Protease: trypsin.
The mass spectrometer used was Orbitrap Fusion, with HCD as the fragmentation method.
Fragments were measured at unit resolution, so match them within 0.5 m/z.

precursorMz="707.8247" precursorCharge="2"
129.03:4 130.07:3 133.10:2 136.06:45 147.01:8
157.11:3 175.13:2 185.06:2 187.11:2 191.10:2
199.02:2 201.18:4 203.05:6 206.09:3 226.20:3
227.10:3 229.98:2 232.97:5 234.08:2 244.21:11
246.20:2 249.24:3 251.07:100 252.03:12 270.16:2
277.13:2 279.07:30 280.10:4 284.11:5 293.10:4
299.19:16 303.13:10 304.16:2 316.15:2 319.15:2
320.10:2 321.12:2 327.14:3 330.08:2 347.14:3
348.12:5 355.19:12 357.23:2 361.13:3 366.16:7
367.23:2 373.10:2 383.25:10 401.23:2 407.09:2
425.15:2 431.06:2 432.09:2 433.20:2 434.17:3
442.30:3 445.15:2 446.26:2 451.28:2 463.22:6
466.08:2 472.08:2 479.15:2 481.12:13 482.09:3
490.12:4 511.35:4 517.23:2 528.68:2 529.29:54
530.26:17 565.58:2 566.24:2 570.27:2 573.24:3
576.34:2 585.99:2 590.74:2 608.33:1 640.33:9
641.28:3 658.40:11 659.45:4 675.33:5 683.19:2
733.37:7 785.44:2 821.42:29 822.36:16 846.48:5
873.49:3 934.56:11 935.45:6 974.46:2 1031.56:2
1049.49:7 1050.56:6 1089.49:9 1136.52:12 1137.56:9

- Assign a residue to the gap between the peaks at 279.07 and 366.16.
  The difference is 87.09, which corresponds to serine (S), residue mass 87.03.

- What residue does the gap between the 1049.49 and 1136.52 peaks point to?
  With a residue mass of 87.03, serine (S) matches the gap of 87.03.

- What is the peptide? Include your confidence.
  {"DYSDIYEPEGVK": 0.99}

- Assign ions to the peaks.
  y1-H2O	129.03
imm. Y	136.06
y1	147.01
y2	246.20
a2	251.07
b2	279.07
y3	303.13
b3-H2O	348.12
b3	366.16
b3 isotope	367.23
y4	432.09
b4-H2O	463.22
b4	481.12
b4 isotope	482.09
y5-H2O	511.35
y5	529.29
y5 isotope	530.26
y6-H2O	640.33
y6	658.40
y6 isotope	659.45
y7	821.42
y7 isotope	822.36
y8	934.56
y8 isotope	935.45
y9	1049.49
y9 isotope	1050.56
y10	1136.52
y10 isotope	1137.56